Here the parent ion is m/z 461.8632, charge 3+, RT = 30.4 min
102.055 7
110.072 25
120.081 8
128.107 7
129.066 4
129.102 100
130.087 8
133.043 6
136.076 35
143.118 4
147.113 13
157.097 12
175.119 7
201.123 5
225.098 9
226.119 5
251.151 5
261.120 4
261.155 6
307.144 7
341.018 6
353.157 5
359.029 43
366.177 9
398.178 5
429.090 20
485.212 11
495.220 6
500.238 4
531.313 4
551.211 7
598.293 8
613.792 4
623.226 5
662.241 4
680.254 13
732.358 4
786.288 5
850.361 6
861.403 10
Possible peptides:
* KSC[+57.0215]C[+57.0215]SYISHQN (prob. 0.99)
Elemental formula: C55H86N18O20S2
Theoretical neutral mass: 1382.5707 Da
Share of listed intensity explained: 23%
Protein's organism: Mus musculus
Precursor neutral mass: 1382.568 Da
Peak assignments: 110.072 = immonium H; 133.043 = immonium C(cam); 136.076 = immonium Y; 261.120 = y2; 353.157 = int SHQ; 398.178 = y3; 485.212 = y4; 598.293 = y5; 623.226 = b5; 786.288 = b6

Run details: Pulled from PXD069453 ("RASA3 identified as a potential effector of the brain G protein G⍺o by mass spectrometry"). Organism(s): Mus musculus. Experimental condition: material: whole brain lysate immunoprecipitate; treatment: control IgG IP; extract: gel plug in-gel tryptic digest. Cleaved with trypsin. Spectrometer: Q Exactive Plus.